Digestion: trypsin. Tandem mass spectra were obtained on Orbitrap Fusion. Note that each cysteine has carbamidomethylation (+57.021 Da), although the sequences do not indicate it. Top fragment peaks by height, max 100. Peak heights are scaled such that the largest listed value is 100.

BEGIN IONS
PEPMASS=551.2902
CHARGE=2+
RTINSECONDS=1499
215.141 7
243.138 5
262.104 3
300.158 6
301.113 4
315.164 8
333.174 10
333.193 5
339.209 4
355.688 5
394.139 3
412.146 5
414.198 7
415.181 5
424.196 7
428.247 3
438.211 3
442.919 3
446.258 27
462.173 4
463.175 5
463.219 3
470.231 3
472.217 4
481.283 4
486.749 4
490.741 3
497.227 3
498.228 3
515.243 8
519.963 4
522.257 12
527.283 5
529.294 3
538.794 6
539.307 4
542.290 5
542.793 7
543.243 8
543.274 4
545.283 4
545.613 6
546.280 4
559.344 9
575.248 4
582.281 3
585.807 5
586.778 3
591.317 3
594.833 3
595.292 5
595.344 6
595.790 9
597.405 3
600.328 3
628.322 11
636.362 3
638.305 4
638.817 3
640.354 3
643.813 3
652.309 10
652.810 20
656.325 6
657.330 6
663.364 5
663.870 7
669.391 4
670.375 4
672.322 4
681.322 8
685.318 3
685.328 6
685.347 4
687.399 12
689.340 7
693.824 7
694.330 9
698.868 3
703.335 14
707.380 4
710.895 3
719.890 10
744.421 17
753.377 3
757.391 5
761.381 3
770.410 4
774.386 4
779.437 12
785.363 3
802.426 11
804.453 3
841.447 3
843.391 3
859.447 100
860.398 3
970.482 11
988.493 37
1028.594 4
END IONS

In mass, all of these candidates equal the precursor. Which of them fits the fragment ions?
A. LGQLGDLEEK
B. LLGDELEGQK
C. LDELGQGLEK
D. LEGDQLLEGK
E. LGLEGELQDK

D, that is, LEGDQLLEGK. Matched b and y ions by option: 1 for A, 2 for B, 4 for C, 12 for D and 2 for E.

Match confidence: 0.99
Ion assignments: y8 = 859.447, y9 = 988.493, y4 = 446.258, y6 = 687.399, y7 = 802.426, y9-H2O = 970.482, y3 = 333.174, y5 = 559.344, y3-H2O = 315.164, b5 = 543.243, a5 = 515.243, internal GDQL = 414.198, a2 = 215.141, b6 = 656.325, b3 = 300.158, b4 = 415.181, b2 = 243.138, prec-H2O++ = 542.290, y6-H2O = 669.391, b6-H2O = 638.305, y6-NH3 = 670.375, internal GDQ = 301.113, y4-H2O = 428.247, y8-H2O = 841.447